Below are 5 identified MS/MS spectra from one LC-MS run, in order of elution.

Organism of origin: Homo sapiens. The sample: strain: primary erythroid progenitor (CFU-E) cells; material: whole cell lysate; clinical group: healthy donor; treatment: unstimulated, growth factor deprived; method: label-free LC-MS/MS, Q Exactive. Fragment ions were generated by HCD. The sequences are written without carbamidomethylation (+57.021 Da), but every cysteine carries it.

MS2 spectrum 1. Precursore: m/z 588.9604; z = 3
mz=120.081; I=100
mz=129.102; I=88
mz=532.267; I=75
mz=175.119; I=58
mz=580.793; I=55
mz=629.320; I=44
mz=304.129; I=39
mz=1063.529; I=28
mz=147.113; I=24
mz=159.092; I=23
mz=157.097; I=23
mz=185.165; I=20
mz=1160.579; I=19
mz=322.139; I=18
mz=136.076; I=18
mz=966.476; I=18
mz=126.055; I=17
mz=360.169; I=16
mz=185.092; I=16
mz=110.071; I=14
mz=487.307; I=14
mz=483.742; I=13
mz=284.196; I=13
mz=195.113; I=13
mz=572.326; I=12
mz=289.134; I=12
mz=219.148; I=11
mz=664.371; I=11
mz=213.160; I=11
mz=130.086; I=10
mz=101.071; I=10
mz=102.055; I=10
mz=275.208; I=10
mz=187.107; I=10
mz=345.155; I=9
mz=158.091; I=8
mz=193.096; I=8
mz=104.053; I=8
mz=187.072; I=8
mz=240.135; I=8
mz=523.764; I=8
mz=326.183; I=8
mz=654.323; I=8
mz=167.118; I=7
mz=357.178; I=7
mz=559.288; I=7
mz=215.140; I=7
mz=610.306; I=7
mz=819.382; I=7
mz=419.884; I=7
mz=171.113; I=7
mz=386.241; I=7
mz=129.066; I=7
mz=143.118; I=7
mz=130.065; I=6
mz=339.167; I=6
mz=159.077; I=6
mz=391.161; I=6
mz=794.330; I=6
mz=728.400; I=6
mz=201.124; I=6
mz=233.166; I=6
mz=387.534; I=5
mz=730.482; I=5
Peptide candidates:
#1 SSFVSPPPPTASPHSNR - 90%
Protein match: Interferon regulatory factor 2-binding protein 2 (IRF2BP2, Q7Z5L9); Organism: Homo sapiens; Neutral mass: 1763.859 Da
Assignments:
mz=120.081; I=100; assignment=immonium F
mz=129.102; I=88; assignment=unassigned
mz=532.267; I=75; assignment=y10++
mz=175.119; I=58; assignment=y1
mz=580.793; I=55; assignment=y11++
mz=629.320; I=44; assignment=y12++
mz=304.129; I=39; assignment=b3-H2O
mz=1063.529; I=28; assignment=y10
mz=147.113; I=24; assignment=unassigned
mz=159.092; I=23; assignment=unassigned
mz=157.097; I=23; assignment=int. SP-CO
mz=185.165; I=20; assignment=unassigned
mz=1160.579; I=19; assignment=y11
mz=322.139; I=18; assignment=b3
mz=136.076; I=18; assignment=unassigned
mz=966.476; I=18; assignment=y9
mz=126.055; I=17; assignment=unassigned
mz=360.169; I=16; assignment=unassigned
mz=185.092; I=16; assignment=int. SP
mz=110.071; I=14; assignment=immonium H
mz=487.307; I=14; assignment=unassigned
mz=483.742; I=13; assignment=y9++
mz=284.196; I=13; assignment=unassigned
mz=195.113; I=13; assignment=int. PP
mz=572.326; I=12; assignment=unassigned
mz=289.134; I=12; assignment=unassigned
mz=219.148; I=11; assignment=unassigned
mz=664.371; I=11; assignment=unassigned
mz=213.160; I=11; assignment=unassigned
mz=130.086; I=10; assignment=unassigned
mz=101.071; I=10; assignment=unassigned
mz=102.055; I=10; assignment=unassigned
mz=275.208; I=10; assignment=unassigned
mz=187.107; I=10; assignment=int. VS
mz=345.155; I=9; assignment=unassigned
mz=158.091; I=8; assignment=y1-NH3
mz=193.096; I=8; assignment=unassigned
mz=104.053; I=8; assignment=unassigned
mz=187.072; I=8; assignment=unassigned
mz=240.135; I=8; assignment=unassigned
mz=523.764; I=8; assignment=unassigned
mz=326.183; I=8; assignment=unassigned
mz=654.323; I=8; assignment=unassigned
mz=167.118; I=7; assignment=int. PP-CO
mz=357.178; I=7; assignment=int. PTAS
mz=559.288; I=7; assignment=unassigned
mz=215.140; I=7; assignment=unassigned
mz=610.306; I=7; assignment=y5
mz=819.382; I=7; assignment=unassigned
mz=419.884; I=7; assignment=unassigned
mz=171.113; I=7; assignment=unassigned
mz=386.241; I=7; assignment=unassigned
mz=129.066; I=7; assignment=unassigned
mz=143.118; I=7; assignment=unassigned
mz=130.065; I=6; assignment=unassigned
mz=339.167; I=6; assignment=unassigned
mz=159.077; I=6; assignment=int. AS
mz=391.161; I=6; assignment=unassigned
mz=794.330; I=6; assignment=unassigned
mz=728.400; I=6; assignment=unassigned
mz=201.124; I=6; assignment=unassigned
mz=233.166; I=6; assignment=unassigned
mz=387.534; I=5; assignment=unassigned
mz=730.482; I=5; assignment=unassigned

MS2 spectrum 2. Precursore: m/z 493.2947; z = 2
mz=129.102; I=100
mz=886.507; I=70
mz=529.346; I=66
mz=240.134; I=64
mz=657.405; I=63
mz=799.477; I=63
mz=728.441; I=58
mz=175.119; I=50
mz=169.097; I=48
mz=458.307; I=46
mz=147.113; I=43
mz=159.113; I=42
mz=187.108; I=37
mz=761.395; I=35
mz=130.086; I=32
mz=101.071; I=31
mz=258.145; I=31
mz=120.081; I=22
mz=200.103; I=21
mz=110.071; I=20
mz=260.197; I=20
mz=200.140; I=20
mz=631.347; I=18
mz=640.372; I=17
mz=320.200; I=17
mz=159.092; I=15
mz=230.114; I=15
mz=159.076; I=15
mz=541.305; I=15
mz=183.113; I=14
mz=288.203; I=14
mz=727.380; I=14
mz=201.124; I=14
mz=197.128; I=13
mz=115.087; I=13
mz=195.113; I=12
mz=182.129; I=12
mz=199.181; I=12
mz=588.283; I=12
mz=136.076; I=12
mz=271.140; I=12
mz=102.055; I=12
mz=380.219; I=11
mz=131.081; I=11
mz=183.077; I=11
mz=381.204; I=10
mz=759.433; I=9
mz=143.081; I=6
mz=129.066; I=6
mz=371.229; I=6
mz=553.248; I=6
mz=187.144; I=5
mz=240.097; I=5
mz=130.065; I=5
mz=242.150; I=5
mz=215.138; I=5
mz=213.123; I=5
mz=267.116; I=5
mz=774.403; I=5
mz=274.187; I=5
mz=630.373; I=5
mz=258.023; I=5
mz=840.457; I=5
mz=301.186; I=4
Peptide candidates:
#1 VSAAQAGLLR - 99%
Protein match: Secretory carrier-associated membrane protein 2 (SCAMP2, O15127); Organism: Homo sapiens; Neutral mass: 984.575 Da
Assignments:
mz=129.102; I=100; assignment=unassigned
mz=886.507; I=70; assignment=y9
mz=529.346; I=66; assignment=y5
mz=240.134; I=64; assignment=b3-H2O
mz=657.405; I=63; assignment=y6
mz=799.477; I=63; assignment=y8
mz=728.441; I=58; assignment=y7
mz=175.119; I=50; assignment=y1
mz=169.097; I=48; assignment=b2-H2O
mz=458.307; I=46; assignment=y4
mz=147.113; I=43; assignment=unassigned
mz=159.113; I=42; assignment=a2
mz=187.108; I=37; assignment=b2
mz=761.395; I=35; assignment=unassigned
mz=130.086; I=32; assignment=unassigned
mz=101.071; I=31; assignment=immonium Q
mz=258.145; I=31; assignment=b3
mz=120.081; I=22; assignment=unassigned
mz=200.103; I=21; assignment=int. AQ
mz=110.071; I=20; assignment=unassigned
mz=260.197; I=20; assignment=unassigned
mz=200.140; I=20; assignment=unassigned
mz=631.347; I=18; assignment=unassigned
mz=640.372; I=17; assignment=y6-NH3
mz=320.200; I=17; assignment=unassigned
mz=159.092; I=15; assignment=unassigned
mz=230.114; I=15; assignment=int. SAA
mz=159.076; I=15; assignment=int. SA
mz=541.305; I=15; assignment=unassigned
mz=183.113; I=14; assignment=unassigned
mz=288.203; I=14; assignment=y2
mz=727.380; I=14; assignment=unassigned
mz=201.124; I=14; assignment=unassigned
mz=197.128; I=13; assignment=unassigned
mz=115.087; I=13; assignment=int. AA-CO
mz=195.113; I=12; assignment=unassigned
mz=182.129; I=12; assignment=unassigned
mz=199.181; I=12; assignment=unassigned
mz=588.283; I=12; assignment=unassigned
mz=136.076; I=12; assignment=unassigned
mz=271.140; I=12; assignment=int. AAQ
mz=102.055; I=12; assignment=unassigned
mz=380.219; I=11; assignment=unassigned
mz=131.081; I=11; assignment=int. SA-CO
mz=183.077; I=11; assignment=unassigned
mz=381.204; I=10; assignment=unassigned
mz=759.433; I=9; assignment=unassigned
mz=143.081; I=6; assignment=int. AA
mz=129.066; I=6; assignment=int. AG
mz=371.229; I=6; assignment=unassigned
mz=553.248; I=6; assignment=unassigned
mz=187.144; I=5; assignment=unassigned
mz=240.097; I=5; assignment=unassigned
mz=130.065; I=5; assignment=unassigned
mz=242.150; I=5; assignment=int. AGL
mz=215.138; I=5; assignment=unassigned
mz=213.123; I=5; assignment=unassigned
mz=267.116; I=5; assignment=unassigned
mz=774.403; I=5; assignment=unassigned
mz=274.187; I=5; assignment=unassigned
mz=630.373; I=5; assignment=unassigned
mz=258.023; I=5; assignment=unassigned
mz=840.457; I=5; assignment=unassigned
mz=301.186; I=4; assignment=unassigned

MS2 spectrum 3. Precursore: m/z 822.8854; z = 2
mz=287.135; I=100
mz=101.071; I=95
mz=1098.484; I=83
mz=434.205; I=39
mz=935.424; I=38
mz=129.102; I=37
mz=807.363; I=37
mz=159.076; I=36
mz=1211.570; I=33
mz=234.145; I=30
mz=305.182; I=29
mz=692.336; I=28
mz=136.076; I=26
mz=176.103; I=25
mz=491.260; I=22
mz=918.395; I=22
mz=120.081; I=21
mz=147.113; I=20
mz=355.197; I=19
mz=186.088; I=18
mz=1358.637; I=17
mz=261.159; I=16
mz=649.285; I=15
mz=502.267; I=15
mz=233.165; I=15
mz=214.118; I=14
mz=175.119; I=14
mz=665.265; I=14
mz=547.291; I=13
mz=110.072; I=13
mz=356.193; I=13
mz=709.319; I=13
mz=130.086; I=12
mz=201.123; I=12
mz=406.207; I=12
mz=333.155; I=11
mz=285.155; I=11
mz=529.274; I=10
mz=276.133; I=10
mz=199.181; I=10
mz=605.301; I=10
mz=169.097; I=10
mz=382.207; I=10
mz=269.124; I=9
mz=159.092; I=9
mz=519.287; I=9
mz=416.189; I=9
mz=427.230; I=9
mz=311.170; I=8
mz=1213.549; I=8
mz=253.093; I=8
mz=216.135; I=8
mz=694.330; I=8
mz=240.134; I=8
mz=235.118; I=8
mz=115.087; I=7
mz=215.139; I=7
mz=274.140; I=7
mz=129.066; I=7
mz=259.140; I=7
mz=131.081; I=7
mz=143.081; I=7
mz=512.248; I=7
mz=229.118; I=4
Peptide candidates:
#1 TGQFLYQDSNWASK - 99%
Protein match: Transferrin receptor protein 1 (TFRC, P02786); Organism: Homo sapiens; Neutral mass: 1643.756 Da
Assignments:
mz=287.135; I=100; assignment=b3
mz=101.071; I=95; assignment=immonium Q
mz=1098.484; I=83; assignment=y9
mz=434.205; I=39; assignment=b4
mz=935.424; I=38; assignment=y8
mz=129.102; I=37; assignment=y1-H2O
mz=807.363; I=37; assignment=y7
mz=159.076; I=36; assignment=b2
mz=1211.570; I=33; assignment=y10
mz=234.145; I=30; assignment=y2
mz=305.182; I=29; assignment=y3
mz=692.336; I=28; assignment=y6
mz=136.076; I=26; assignment=immonium Y
mz=176.103; I=25; assignment=unassigned
mz=491.260; I=22; assignment=y4
mz=918.395; I=22; assignment=y8-NH3
mz=120.081; I=21; assignment=immonium F
mz=147.113; I=20; assignment=y1
mz=355.197; I=19; assignment=unassigned
mz=186.088; I=18; assignment=int. GQ
mz=1358.637; I=17; assignment=y11
mz=261.159; I=16; assignment=int. FL
mz=649.285; I=15; assignment=unassigned
mz=502.267; I=15; assignment=unassigned
mz=233.165; I=15; assignment=int. FL-CO
mz=214.118; I=14; assignment=unassigned
mz=175.119; I=14; assignment=unassigned
mz=665.265; I=14; assignment=unassigned
mz=547.291; I=13; assignment=b5
mz=110.072; I=13; assignment=unassigned
mz=356.193; I=13; assignment=unassigned
mz=709.319; I=13; assignment=unassigned
mz=130.086; I=12; assignment=y1-NH3
mz=201.123; I=12; assignment=unassigned
mz=406.207; I=12; assignment=a4
mz=333.155; I=11; assignment=int. GQF
mz=285.155; I=11; assignment=unassigned
mz=529.274; I=10; assignment=b5-H2O
mz=276.133; I=10; assignment=int. QF
mz=199.181; I=10; assignment=unassigned
mz=605.301; I=10; assignment=y5
mz=169.097; I=10; assignment=unassigned
mz=382.207; I=10; assignment=unassigned
mz=269.124; I=9; assignment=b3-H2O
mz=159.092; I=9; assignment=immonium W
mz=519.287; I=9; assignment=unassigned
mz=416.189; I=9; assignment=b4-H2O
mz=427.230; I=9; assignment=unassigned
mz=311.170; I=8; assignment=unassigned
mz=1213.549; I=8; assignment=unassigned
mz=253.093; I=8; assignment=unassigned
mz=216.135; I=8; assignment=y2-H2O
mz=694.330; I=8; assignment=unassigned
mz=240.134; I=8; assignment=unassigned
mz=235.118; I=8; assignment=unassigned
mz=115.087; I=7; assignment=unassigned
mz=215.139; I=7; assignment=unassigned
mz=274.140; I=7; assignment=unassigned
mz=129.066; I=7; assignment=unassigned
mz=259.140; I=7; assignment=a3
mz=131.081; I=7; assignment=a2
mz=143.081; I=7; assignment=unassigned
mz=512.248; I=7; assignment=unassigned
mz=229.118; I=4; assignment=unassigned

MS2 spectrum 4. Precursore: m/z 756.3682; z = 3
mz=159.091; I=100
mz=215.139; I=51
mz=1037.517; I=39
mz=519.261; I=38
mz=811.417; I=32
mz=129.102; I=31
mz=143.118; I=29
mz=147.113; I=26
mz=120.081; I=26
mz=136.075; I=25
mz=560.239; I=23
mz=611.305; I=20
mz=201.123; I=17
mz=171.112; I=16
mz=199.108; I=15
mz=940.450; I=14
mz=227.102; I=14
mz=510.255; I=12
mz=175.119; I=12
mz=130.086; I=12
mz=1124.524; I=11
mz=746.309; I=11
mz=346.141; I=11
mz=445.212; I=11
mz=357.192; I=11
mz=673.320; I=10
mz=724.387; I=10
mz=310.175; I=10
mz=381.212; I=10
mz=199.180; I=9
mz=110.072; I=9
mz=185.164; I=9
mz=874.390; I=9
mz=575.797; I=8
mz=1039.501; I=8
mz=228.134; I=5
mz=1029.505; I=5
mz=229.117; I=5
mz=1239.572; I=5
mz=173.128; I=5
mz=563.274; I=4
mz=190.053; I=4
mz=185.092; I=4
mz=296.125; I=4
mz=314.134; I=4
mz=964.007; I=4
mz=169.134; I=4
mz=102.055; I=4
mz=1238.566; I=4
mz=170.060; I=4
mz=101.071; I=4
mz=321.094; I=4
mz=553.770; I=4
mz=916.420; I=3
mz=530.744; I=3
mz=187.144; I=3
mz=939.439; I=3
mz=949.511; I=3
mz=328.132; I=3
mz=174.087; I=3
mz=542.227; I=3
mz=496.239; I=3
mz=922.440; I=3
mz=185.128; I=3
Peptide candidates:
#1 AVWPTM[+15.9949]VDINSPESLTEAYK - 99%
Protein match: Peroxisomal acyl-coenzyme A oxidase 1 (ACOX1, Q15067); Organism: Homo sapiens; Neutral mass: 2266.083 Da
Assignments:
mz=159.091; I=100; assignment=immonium W
mz=215.139; I=51; assignment=int. LT
mz=1037.517; I=39; assignment=y9
mz=519.261; I=38; assignment=y9++
mz=811.417; I=32; assignment=y7
mz=129.102; I=31; assignment=y1-H2O
mz=143.118; I=29; assignment=a2
mz=147.113; I=26; assignment=y1
mz=120.081; I=26; assignment=unassigned
mz=136.075; I=25; assignment=immonium Y
mz=560.239; I=23; assignment=int. PTM[+15.9949]VD
mz=611.305; I=20; assignment=y5
mz=201.123; I=17; assignment=int. SL
mz=171.112; I=16; assignment=b2
mz=199.108; I=15; assignment=int. PT
mz=940.450; I=14; assignment=unassigned
mz=227.102; I=14; assignment=int. PE
mz=510.255; I=12; assignment=y4
mz=175.119; I=12; assignment=unassigned
mz=130.086; I=12; assignment=y1-NH3
mz=1124.524; I=11; assignment=unassigned
mz=746.309; I=11; assignment=unassigned
mz=346.141; I=11; assignment=int. PTM[+15.9949]
mz=445.212; I=11; assignment=int. PTM[+15.9949]V
mz=357.192; I=11; assignment=b3
mz=673.320; I=10; assignment=int. PTM[+15.9949]VDI
mz=724.387; I=10; assignment=y6
mz=310.175; I=10; assignment=y2
mz=381.212; I=10; assignment=y3
mz=199.180; I=9; assignment=unassigned
mz=110.072; I=9; assignment=unassigned
mz=185.164; I=9; assignment=unassigned
mz=874.390; I=9; assignment=unassigned
mz=575.797; I=8; assignment=unassigned
mz=1039.501; I=8; assignment=unassigned
mz=228.134; I=5; assignment=int. IN
mz=1029.505; I=5; assignment=b9
mz=229.117; I=5; assignment=int. DI
mz=1239.572; I=5; assignment=unassigned
mz=173.128; I=5; assignment=int. SL-CO
mz=563.274; I=4; assignment=unassigned
mz=190.053; I=4; assignment=unassigned
mz=185.092; I=4; assignment=int. SP
mz=296.125; I=4; assignment=int. SPE-H2O
mz=314.134; I=4; assignment=int. SPE
mz=964.007; I=4; assignment=unassigned
mz=169.134; I=4; assignment=unassigned
mz=102.055; I=4; assignment=immonium E
mz=1238.566; I=4; assignment=unassigned
mz=170.060; I=4; assignment=unassigned
mz=101.071; I=4; assignment=unassigned
mz=321.094; I=4; assignment=unassigned
mz=553.770; I=4; assignment=y10-H2O++
mz=916.420; I=3; assignment=b8
mz=530.744; I=3; assignment=unassigned
mz=187.144; I=3; assignment=int. LT-CO
mz=939.439; I=3; assignment=unassigned
mz=949.511; I=3; assignment=unassigned
mz=328.132; I=3; assignment=int. PTM[+15.9949]-H2O
mz=174.087; I=3; assignment=unassigned
mz=542.227; I=3; assignment=unassigned
mz=496.239; I=3; assignment=unassigned
mz=922.440; I=3; assignment=unassigned
mz=185.128; I=3; assignment=unassigned

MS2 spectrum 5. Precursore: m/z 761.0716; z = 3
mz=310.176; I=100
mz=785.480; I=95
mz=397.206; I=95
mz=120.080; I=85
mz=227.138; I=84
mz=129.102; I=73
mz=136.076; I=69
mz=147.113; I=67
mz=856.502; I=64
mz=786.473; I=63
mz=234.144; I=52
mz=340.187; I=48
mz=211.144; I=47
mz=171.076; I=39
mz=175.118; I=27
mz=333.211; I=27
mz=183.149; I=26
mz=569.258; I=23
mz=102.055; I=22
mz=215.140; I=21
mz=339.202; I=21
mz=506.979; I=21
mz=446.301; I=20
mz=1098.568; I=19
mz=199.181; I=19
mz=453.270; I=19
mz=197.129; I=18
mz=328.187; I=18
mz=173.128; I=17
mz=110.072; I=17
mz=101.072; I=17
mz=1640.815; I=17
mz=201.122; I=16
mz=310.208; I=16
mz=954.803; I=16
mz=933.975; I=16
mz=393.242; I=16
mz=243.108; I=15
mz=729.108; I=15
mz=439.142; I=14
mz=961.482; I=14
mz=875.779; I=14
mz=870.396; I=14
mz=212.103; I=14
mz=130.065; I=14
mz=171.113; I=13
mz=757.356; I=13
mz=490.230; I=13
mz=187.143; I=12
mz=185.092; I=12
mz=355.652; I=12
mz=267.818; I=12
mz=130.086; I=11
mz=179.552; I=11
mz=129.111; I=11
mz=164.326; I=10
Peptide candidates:
#1 [+42.0106]-ALTSPLQDDSINQAPLEIVSK - 90%
Protein match: C-Maf-inducing protein (CMIP, Q8IY22); Organism: Homo sapiens; Neutral mass: 2280.193 Da
Assignments:
mz=310.176; I=100; assignment=b3-H2O
mz=785.480; I=95; assignment=y7
mz=397.206; I=95; assignment=b4-H2O
mz=120.080; I=85; assignment=unassigned
mz=227.138; I=84; assignment=b2
mz=129.102; I=73; assignment=y1-H2O
mz=136.076; I=69; assignment=unassigned
mz=147.113; I=67; assignment=y1
mz=856.502; I=64; assignment=y8
mz=786.473; I=63; assignment=unassigned
mz=234.144; I=52; assignment=y2
mz=340.187; I=48; assignment=int. PLE
mz=211.144; I=47; assignment=int. PL
mz=171.076; I=39; assignment=unassigned
mz=175.118; I=27; assignment=unassigned
mz=333.211; I=27; assignment=y3
mz=183.149; I=26; assignment=int. PL-CO
mz=569.258; I=23; assignment=int. PLQDD
mz=102.055; I=22; assignment=immonium E
mz=215.140; I=21; assignment=y4-NH3++
mz=339.202; I=21; assignment=int. PLQ
mz=506.979; I=21; assignment=unassigned
mz=446.301; I=20; assignment=y4
mz=1098.568; I=19; assignment=unassigned
mz=199.181; I=19; assignment=unassigned
mz=453.270; I=19; assignment=int. PLEI
mz=197.129; I=18; assignment=unassigned
mz=328.187; I=18; assignment=b3
mz=173.128; I=17; assignment=int. SI-CO
mz=110.072; I=17; assignment=unassigned
mz=101.072; I=17; assignment=immonium Q
mz=1640.815; I=17; assignment=unassigned
mz=201.122; I=16; assignment=int. SI
mz=310.208; I=16; assignment=unassigned
mz=954.803; I=16; assignment=unassigned
mz=933.975; I=16; assignment=y17++
mz=393.242; I=16; assignment=y7++
mz=243.108; I=15; assignment=int. NQ
mz=729.108; I=15; assignment=unassigned
mz=439.142; I=14; assignment=unassigned
mz=961.482; I=14; assignment=unassigned
mz=875.779; I=14; assignment=unassigned
mz=870.396; I=14; assignment=unassigned
mz=212.103; I=14; assignment=unassigned
mz=130.065; I=14; assignment=unassigned
mz=171.113; I=13; assignment=unassigned
mz=757.356; I=13; assignment=unassigned
mz=490.230; I=13; assignment=unassigned
mz=187.143; I=12; assignment=unassigned
mz=185.092; I=12; assignment=int. SP
mz=355.652; I=12; assignment=unassigned
mz=267.818; I=12; assignment=unassigned
mz=130.086; I=11; assignment=y1-NH3
mz=179.552; I=11; assignment=unassigned
mz=129.111; I=11; assignment=unassigned
mz=164.326; I=10; assignment=unassigned